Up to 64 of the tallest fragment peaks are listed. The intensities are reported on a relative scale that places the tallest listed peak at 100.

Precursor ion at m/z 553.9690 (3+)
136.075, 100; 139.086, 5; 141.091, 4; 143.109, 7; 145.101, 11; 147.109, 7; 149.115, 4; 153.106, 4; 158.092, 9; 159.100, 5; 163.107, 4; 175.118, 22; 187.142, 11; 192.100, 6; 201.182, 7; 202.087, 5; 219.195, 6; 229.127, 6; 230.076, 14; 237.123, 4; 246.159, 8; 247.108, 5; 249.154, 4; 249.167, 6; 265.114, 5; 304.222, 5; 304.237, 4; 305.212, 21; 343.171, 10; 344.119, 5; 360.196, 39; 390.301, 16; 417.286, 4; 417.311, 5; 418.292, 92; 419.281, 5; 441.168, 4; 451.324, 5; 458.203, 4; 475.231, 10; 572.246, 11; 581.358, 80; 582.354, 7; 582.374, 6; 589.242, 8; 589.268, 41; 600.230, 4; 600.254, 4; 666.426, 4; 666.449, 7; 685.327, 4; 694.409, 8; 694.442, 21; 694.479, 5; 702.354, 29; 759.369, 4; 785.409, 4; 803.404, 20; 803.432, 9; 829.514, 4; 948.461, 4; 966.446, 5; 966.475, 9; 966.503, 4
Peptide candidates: {"(+304.21)-IYLYTLNDNAR": "99%"}
Modified residues: an iTRAQ 8-plex tag on the N-terminus; Chemical formula: C68[13C]7H118N19[15N]O22; Theoretical neutral mass: 1658.8935 Da; Share of listed intensity explained: 73%; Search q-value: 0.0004; From protein: Fibronectin (FN1, A0ABI7ZUC0); Neutral mass: 1658.885 Da; Residues the ladder does not order: none
Interpreted peaks: 136.075 immonium Y, 158.092 y1-NH3, 175.118 y1, 229.127 y2-NH3, 230.076 int(ND), 246.159 y2, 305.212 whole tag, 343.171 y3-NH3, 344.119 int(NDN), 360.196 y3, 390.301 a1, 418.292 b1, 458.203 y4-NH3, 475.231 y4, 572.246 y5-NH3, 581.358 b2, 589.268 y5, 666.449 a3, 685.327 y6-NH3, 694.442 b3, 702.354 y6, 803.404 y7, 948.461 y8-H2O, 966.475 y8

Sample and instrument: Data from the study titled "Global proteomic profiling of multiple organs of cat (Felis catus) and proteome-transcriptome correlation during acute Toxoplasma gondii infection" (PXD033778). Sample source (organism): Felis catus. Conditions of this sample: time: 7 days post-infection. Proteins were digested with trypsin. Acquisition instrument: TripleTOF 5600.